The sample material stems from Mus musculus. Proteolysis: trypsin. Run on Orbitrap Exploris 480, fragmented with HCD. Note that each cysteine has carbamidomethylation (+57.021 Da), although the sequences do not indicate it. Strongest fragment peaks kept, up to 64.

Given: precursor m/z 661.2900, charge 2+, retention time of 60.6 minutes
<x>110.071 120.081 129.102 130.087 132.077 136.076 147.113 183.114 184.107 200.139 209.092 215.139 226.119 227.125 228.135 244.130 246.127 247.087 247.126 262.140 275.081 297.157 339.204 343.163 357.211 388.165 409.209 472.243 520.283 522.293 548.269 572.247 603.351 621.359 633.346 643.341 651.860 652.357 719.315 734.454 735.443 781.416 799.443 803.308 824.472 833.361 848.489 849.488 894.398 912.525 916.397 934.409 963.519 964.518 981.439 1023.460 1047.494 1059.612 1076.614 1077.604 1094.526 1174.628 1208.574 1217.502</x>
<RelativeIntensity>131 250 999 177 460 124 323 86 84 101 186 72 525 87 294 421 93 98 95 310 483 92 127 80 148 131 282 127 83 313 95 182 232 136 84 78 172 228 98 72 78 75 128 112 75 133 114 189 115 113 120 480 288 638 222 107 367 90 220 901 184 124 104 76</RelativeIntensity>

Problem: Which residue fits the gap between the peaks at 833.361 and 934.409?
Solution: The residue matching the gap of 101.048 is threonine (T), residue mass 101.048.

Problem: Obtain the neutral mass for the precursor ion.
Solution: 1320.565 Da = 2 × (m/z − 1.00728).

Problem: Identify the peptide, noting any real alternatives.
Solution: {"NCLTNFHGMDL": "almost certain"}

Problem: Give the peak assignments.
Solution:
275.081,b(2)
934.409,y(8)
1047.494,y(9)
120.081,immonium F
572.247,y(5)
833.361,y(7)
388.165,b(3)
110.071,immonium H
916.397,y(8)-H2O
719.315,y(6)
247.087,a(2)
247.126,y(2)

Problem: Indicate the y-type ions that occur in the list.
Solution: y2, y5, y6, y7, y8 and y9.

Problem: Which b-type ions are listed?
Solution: b2 and b3.

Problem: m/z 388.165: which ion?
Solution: mz=388.165; ion=b(3); description=the first 3 residues (NCL), charge 1+

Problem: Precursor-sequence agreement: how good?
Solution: Computed m/z 661.2868, giving +4.8 ppm error.